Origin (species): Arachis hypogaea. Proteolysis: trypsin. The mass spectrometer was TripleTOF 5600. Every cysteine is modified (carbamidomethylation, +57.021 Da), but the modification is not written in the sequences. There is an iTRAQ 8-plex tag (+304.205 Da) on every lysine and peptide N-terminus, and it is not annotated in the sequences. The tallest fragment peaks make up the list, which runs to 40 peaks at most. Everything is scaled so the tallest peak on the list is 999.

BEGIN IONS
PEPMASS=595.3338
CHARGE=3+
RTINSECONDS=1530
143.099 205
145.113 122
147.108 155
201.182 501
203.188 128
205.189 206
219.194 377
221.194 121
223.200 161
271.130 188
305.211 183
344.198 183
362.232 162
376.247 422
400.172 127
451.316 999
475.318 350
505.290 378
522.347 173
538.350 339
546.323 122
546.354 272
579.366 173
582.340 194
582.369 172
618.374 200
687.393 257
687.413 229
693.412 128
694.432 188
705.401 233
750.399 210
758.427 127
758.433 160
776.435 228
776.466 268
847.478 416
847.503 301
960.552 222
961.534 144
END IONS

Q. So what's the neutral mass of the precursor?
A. Taking the proton mass 1.00728 off the m/z and then multiplying by 3 gives 1782.980 Da.

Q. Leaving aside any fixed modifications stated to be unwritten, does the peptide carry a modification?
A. No, none.

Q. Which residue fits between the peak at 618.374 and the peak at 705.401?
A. A residue mass of 87.032, that of serine (S), matches the observed gap of 87.027.

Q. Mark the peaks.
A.
| m/z | ion |
|---|---|
| 451.316 | y1 +K |
| 376.247 | b1 +A |
| 505.290 | b2 +E |
| 618.374 | b3 +I |
| 705.401 | b4 +S |
| 776.435 | b5 +A |
| 847.478 | b6 +A |
| 960.552 | b7 +L |
| 687.393 | b4-H2O |
| 758.433 | b5-H2O |
| 305.211 | tag ion |

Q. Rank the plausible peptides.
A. AEISAALNQMK
Assignment confidence: 0.99
Close rivals: -

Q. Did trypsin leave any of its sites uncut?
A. No site was missed.

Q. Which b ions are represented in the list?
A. b1, b2, b3, b4, b5, b6 and b7.

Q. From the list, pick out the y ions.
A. y1.